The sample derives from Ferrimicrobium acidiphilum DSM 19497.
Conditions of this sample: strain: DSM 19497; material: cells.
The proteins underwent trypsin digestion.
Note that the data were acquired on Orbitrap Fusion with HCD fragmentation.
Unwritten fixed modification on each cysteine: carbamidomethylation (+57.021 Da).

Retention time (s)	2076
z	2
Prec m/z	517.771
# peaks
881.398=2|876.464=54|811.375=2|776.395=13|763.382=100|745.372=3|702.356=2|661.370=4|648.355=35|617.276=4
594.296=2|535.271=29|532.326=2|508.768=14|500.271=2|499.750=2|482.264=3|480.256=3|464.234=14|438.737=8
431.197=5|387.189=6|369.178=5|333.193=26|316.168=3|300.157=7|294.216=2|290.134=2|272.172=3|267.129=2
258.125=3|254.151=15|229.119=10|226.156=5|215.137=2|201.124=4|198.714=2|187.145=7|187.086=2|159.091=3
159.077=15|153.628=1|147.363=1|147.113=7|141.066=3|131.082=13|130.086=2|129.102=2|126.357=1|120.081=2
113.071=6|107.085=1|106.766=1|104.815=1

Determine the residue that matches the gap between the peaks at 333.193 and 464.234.
Between the peaks lies a gap of 131.041, matching methionine (M), for which the residue mass is 131.040.

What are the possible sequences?
GTIDLAMWK
Reliability: high

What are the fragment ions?
147.113: y1
333.193: y2
464.234: y3
535.271: y4
648.355: y5
763.382: y6
876.464: y7
438.737: y7²⁺
159.077: b2
387.189: b4
500.271: b5
702.356: b7
129.102: y1-H2O
130.086: y1-NH3
316.168: y2-NH3
745.372: y6-H2O
480.256: y8-H2O²⁺
141.066: b2-H2O
254.151: b3-H2O
369.178: b4-H2O
482.264: b5-H2O
131.082: a2
508.768: parent-H2O²⁺
187.145: internal-TI-CO
201.124: internal-ID-CO
215.137: internal-TI
229.119: internal-ID
300.157: internal-DLA
431.197: internal-DLAM
159.091: imm(W)